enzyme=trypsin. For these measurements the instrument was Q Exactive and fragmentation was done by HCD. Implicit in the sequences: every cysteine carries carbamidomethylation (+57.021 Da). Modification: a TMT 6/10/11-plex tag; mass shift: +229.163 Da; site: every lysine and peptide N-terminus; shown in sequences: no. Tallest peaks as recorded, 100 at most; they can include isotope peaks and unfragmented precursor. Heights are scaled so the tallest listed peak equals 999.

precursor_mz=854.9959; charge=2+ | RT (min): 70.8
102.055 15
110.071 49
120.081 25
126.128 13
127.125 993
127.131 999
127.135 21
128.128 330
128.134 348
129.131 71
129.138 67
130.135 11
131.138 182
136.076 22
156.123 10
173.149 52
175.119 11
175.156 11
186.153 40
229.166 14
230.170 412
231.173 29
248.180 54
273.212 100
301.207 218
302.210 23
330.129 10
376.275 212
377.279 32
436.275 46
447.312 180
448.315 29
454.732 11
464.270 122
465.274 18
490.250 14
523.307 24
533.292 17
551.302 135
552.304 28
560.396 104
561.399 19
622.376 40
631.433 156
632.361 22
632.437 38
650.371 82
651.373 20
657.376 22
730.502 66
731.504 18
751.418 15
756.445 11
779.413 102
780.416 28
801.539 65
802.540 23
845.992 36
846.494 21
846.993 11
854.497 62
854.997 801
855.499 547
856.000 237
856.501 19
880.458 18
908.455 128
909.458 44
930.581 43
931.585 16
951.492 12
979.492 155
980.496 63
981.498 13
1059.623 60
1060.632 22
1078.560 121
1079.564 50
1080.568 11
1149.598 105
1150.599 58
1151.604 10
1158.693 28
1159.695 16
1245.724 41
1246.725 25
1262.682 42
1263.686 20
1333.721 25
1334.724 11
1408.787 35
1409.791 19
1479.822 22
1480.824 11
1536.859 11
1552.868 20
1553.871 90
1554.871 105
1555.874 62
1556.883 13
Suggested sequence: AYSVEEAVALAK
P(correct): 0.99
Formula: C72[13C]8H131N15[15N]2O23 | Calculated monoisotopic mass: 1707.9813 Da | Explained intensity: 92% | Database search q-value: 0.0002 | Observed mass: 1707.977 Da | Residues whose order the peaks leave open: none
Fragment annotation:
102.055  E immonium
126.128  reporter ion
127.125  reporter ion
127.131  reporter ion
127.135  reporter ion
128.128  reporter ion
128.134  reporter ion
129.131  reporter ion
129.138  reporter ion
130.135  reporter ion
131.138  reporter ion
136.076  Y immonium
230.170  intact tag
231.173  intact tag isotope
273.212  a1
301.207  b1
302.210  b1 isotope
330.129  internal EEA
376.275  y1
377.279  y1 isotope
436.275  a2
447.312  y2
448.315  y2 isotope
464.270  b2
465.274  b2 isotope
523.307  a3
533.292  b3-18
551.302  b3
552.304  b3 isotope
560.396  y3
561.399  y3 isotope
622.376  a4
631.433  y4
632.361  b4-18
632.437  y4 isotope
650.371  b4
651.373  b4 isotope
730.502  y5
731.504  y5 isotope
751.418  a5
779.413  b5
780.416  b5 isotope
801.539  y6
802.540  y6 isotope
845.992  precursor-18^2
846.494  precursor-18^2 isotope
846.993  precursor-18^2 2nd isotope
854.997  precursor^2
855.499  precursor^2 isotope
856.000  precursor^2 2nd isotope
856.501  precursor^2 3rd isotope
880.458  a6
908.455  b6
909.458  b6 isotope
930.581  y7
931.585  y7 isotope
951.492  a7
979.492  b7
980.496  b7 isotope
981.498  b7 2nd isotope
1059.623  y8
1060.632  y8 isotope
1078.560  b8
1079.564  b8 isotope
1080.568  b8 2nd isotope
1149.598  b9
1150.599  b9 isotope
1151.604  b9 2nd isotope
1158.693  y9
1159.695  y9 isotope
1245.724  y10
1246.725  y10 isotope
1262.682  b10
1263.686  b10 isotope
1333.721  b11
1334.724  b11 isotope
1408.787  y11
1409.791  y11 isotope